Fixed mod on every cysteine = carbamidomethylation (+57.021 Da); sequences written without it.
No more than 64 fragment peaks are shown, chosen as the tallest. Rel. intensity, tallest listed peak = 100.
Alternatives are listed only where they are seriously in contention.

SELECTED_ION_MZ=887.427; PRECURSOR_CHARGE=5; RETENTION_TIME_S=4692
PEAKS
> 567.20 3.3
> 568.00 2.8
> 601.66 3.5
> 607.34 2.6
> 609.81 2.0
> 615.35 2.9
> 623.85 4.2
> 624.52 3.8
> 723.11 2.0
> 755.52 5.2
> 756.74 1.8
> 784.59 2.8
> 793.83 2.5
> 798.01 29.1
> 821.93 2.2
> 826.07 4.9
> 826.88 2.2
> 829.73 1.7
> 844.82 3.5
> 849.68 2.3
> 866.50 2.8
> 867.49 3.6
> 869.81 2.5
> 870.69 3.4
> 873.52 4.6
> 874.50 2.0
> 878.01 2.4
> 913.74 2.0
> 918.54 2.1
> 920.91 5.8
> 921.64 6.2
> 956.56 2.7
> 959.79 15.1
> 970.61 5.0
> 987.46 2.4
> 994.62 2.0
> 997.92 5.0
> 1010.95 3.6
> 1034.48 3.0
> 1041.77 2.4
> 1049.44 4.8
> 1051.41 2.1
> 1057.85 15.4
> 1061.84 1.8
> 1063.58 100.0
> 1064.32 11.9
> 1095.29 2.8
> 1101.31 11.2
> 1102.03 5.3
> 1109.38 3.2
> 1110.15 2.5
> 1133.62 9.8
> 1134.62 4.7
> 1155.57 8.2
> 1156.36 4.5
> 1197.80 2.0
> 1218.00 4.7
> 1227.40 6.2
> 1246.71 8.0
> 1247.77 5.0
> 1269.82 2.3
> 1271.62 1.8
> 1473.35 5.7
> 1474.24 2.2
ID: DRNIDLGWYLPTLDTCPIHSDEELMQVLHTDPGIEDPK [high]
Modified residues: only the fixed ones
Chemical formula: C194H298N50O65S2
Calculated mass: 4432.0992 Da
Taxon: Trypanosoma brucei
Observed mass: 4432.099 Da
Labelled peaks:
- y7, 755.52
- y25^3, 959.79
- y28^3, 1063.58
- y29^3, 1101.31
- y30^3, 1155.57
- b7, 784.59
- b8, 970.61
- b9, 1133.62
- b10, 1246.71
- b9+i, 1134.62
- b10+i, 1247.77

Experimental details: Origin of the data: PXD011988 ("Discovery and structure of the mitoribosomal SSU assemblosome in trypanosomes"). The sample originates from Trypanosoma brucei brucei TREU927. Affinity-purified small subunit assembly intermediate of the Trypanosoma brucei mitochondrial ribosome was analysed by LC-MS/MS to inventory mitoribosomal proteins and maturation factors. The inventory supported a cryo-EM structure. No comparison groups are designed. Sample conditions: strain: TREU927; material: affinity-purified mitoribosomal small subunit assembly intermediate. The proteins had been digested by trypsin. Which instrument? LTQ Orbitrap Elite. Fragment tolerance: 0.5 m/z.